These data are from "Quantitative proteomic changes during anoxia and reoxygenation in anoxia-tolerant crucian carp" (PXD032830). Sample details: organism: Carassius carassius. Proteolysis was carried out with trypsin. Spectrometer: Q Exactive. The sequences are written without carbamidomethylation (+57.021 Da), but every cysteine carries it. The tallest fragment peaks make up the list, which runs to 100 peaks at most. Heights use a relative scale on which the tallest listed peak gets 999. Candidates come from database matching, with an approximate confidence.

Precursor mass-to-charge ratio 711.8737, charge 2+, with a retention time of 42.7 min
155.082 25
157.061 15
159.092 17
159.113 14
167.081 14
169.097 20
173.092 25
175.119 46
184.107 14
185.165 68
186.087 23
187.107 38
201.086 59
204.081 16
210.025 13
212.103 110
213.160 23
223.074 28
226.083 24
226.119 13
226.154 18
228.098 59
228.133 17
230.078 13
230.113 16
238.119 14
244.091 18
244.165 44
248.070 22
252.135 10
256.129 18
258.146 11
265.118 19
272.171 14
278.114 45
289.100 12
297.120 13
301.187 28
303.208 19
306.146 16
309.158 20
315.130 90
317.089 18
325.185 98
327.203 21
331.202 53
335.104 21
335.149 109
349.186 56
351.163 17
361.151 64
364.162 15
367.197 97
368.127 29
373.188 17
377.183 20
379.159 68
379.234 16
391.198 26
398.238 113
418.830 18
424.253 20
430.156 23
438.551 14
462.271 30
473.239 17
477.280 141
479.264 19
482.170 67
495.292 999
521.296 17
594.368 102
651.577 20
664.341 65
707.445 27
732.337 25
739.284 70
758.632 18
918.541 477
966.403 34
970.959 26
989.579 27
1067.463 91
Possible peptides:
  VSSCAPNIVPPGPK	high
Elemental formula: C62H103N17O19S
Precursor error: -0.6 ppm
Explained intensity: 56%
Cleavages seen: 9 of 13
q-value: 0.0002
Observed mass: 1421.733 Da
Fragment annotation:
244.165 → y2
301.187 → y3
398.238 → y4
495.292 → y5
594.368 → y6
707.445 → y7
918.541 → y9
989.579 → y10
187.107 → b2
226.154 → y2-H2O
169.097 → b2-H2O
256.129 → b3-H2O
159.113 → a2
155.082 → PG internal
184.107 → PN-CO internal
185.165 → IV-CO internal
212.103 → PN internal
213.160 → IV internal
228.133 → NI internal
248.070 → SC internal
252.135 → PPG internal
317.089 → SSC-H2O internal
325.185 → PNI internal
327.203 → NIV internal
335.104 → SSC internal
349.186 → PPGP internal
424.253 → PNIV internal